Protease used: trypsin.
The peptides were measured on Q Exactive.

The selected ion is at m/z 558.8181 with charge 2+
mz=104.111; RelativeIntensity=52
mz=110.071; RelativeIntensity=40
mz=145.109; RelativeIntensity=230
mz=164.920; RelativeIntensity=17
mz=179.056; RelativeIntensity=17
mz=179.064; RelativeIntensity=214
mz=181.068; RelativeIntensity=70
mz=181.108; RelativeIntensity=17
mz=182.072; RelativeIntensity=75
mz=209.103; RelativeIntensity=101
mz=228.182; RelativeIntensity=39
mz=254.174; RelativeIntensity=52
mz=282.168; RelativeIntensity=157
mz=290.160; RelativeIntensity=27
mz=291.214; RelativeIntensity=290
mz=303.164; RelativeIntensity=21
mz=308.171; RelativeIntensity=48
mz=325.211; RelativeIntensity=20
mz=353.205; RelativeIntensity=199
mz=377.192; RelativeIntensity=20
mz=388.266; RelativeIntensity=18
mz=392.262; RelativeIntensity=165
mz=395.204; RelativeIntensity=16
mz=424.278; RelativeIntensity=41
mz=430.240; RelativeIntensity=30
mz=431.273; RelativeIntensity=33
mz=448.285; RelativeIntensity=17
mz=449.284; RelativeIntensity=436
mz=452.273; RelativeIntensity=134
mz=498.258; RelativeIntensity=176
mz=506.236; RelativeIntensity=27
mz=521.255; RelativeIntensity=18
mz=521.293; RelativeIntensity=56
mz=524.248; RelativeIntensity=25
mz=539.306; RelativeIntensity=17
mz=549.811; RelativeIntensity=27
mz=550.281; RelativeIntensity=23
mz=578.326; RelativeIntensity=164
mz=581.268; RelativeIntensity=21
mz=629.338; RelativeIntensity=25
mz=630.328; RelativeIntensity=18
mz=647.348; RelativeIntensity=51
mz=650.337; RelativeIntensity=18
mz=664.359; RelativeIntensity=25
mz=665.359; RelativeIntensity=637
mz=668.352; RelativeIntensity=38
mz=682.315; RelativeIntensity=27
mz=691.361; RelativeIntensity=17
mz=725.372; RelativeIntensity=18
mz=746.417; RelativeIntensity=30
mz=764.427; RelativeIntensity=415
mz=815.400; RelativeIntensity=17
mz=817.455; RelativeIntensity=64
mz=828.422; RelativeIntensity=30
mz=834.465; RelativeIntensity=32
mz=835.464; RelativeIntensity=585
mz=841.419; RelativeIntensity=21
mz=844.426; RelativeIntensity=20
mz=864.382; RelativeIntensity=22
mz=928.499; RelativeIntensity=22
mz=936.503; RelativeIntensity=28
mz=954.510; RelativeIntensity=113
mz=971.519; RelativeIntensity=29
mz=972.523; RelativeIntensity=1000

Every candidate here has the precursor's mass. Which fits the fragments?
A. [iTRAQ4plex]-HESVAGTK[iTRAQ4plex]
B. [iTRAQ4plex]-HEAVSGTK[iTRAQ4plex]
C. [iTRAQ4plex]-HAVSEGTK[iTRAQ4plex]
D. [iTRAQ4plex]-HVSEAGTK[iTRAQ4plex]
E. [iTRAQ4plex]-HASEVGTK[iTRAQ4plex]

C. b and y ions with a match: 7 for A, 7 for B, 13 for C, 7 for D and 9 for E.

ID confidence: near certain, 99%
Peaks accounted for: y(1)+ +K[iTRAQ4plex] at 291.214, y(2)+ +T at 392.262, y(3)+ +G at 449.284, y(4)+ +E at 578.326, y(5)+ +S at 665.359, y(6)+ +V at 764.427, y(7)+ +A at 835.464, b(1)+ +[iTRAQ4plex]-H at 282.168, b(2)+ +A at 353.205, b(3)+ +V at 452.273, b(4)+ +S at 539.306, b(5)+ +E at 668.352, b(6)+ +G at 725.372, y(3)-H2O+ at 431.273, y(5)-H2O+ at 647.348, y(6)-H2O+ at 746.417, y(7)-H2O+ at 817.455, b(4)-H2O+ at 521.293, b(5)-H2O+ at 650.337, a(1)+ at 254.174, a(2)+ at 325.211, a(3)+ at 424.278, p-H2O++ at 549.811, imm H at 110.071, whole tag at 145.109